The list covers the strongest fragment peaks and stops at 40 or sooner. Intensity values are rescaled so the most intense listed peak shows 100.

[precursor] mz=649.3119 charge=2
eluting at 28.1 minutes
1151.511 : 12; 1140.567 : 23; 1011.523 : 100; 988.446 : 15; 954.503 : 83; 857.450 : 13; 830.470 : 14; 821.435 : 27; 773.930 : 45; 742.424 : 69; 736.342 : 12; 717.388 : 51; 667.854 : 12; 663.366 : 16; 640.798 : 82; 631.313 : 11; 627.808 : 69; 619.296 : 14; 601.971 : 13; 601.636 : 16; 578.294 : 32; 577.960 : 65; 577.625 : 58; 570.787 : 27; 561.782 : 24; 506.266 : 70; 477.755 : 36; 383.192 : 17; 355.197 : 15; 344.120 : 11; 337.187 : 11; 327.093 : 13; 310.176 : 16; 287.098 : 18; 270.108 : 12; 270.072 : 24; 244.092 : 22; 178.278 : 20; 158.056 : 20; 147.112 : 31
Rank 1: [Carbamyl]-NEGPDYRLYK (prob. 70%)
Observed mass: 1296.609 Da
Fragment matches: y1+ = 147.112, b1+ = 158.056, b2-NH3+ = 270.072, int. GPD = 270.108, b2+ = 287.098, y2+ = 310.176, b3-NH3+ = 327.093, b3+ = 344.120, y7++ = 477.755, y8++ = 506.266, y9-H2O++ = 561.782, y9++ = 570.787, parent-NH3++ = 640.798, y5+ = 742.424, y6+ = 857.450, y7+ = 954.503, b8+ = 988.446, y8+ = 1011.523, y9+ = 1140.567, b9+ = 1151.511

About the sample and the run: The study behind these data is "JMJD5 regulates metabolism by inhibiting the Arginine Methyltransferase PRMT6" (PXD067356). Species listed for the study: Homo sapiens and Mus musculus. Recorded for this sample: genotype: JMJD5 catalytically dead mutant. Peptides were produced with trypsin as the protease. The measurements used Orbitrap Fusion Lumos as the mass spectrometer and HCD for fragmentation.